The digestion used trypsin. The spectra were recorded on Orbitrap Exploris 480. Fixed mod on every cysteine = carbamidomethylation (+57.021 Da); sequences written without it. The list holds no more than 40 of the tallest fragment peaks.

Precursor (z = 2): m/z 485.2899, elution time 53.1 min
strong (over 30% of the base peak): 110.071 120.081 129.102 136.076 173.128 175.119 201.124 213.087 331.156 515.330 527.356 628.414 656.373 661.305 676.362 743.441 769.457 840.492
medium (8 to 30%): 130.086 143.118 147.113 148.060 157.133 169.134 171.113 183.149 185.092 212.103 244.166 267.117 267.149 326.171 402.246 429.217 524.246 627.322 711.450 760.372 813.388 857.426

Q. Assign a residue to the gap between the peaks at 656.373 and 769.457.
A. The gap amounts to 113.084; the matching residue is leucine or isoleucine (L/I) at residue mass 113.084.

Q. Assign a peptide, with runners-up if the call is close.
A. SILGIQNPK, 0.98

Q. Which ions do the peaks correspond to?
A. 147.11 y1; 244.17 y2; 656.37 y6; 769.46 y7; 201.12 b2; 129.10 y1-H2O; 130.09 y1-NH3; 173.13 a2

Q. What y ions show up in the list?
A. y1, y2, y6 and y7.

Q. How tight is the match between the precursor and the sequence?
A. Calculated m/z 485.2900 implies an error of -0.2 ppm.

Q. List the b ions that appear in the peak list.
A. b2.

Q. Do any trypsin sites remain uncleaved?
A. The peptide contains none.